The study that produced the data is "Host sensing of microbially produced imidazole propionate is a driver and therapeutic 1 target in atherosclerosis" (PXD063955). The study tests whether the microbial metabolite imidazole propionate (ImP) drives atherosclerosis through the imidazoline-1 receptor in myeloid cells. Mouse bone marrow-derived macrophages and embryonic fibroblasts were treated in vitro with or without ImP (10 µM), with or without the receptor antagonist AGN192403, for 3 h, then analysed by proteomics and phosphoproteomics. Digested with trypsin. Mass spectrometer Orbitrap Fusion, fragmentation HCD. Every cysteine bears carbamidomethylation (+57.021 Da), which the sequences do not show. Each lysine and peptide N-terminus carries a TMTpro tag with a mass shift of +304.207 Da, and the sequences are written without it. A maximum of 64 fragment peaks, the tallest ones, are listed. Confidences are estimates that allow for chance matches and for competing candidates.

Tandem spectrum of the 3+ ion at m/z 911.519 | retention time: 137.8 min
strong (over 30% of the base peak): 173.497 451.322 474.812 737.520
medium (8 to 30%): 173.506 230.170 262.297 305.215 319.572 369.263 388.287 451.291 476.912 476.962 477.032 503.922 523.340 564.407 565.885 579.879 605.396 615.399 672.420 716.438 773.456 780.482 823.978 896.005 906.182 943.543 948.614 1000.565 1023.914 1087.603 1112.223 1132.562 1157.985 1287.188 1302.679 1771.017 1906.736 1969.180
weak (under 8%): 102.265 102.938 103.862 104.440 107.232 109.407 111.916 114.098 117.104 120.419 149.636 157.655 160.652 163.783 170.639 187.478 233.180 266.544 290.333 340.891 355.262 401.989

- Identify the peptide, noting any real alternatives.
  KPNPLANSNTSGYSELK
Assignment confidence: 99%

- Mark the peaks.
  b1 = 737.520, b3(2+) = 474.812, y1 = 451.322, b6(2+) = 615.399, y4 = 780.482, b5(2+) = 579.879, y2 = 564.407, y6 = 1000.565, y5 = 943.543, b1(2+) = 369.263, b7(2+) = 672.420, b3 = 948.614, y7 = 1087.603, b4(2+) = 523.340, tag ion = 305.215, y9 = 1302.679

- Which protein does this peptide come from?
  E3 ubiquitin-protein ligase TRIP12 (Trip12, G5E870), residues 832 to 848.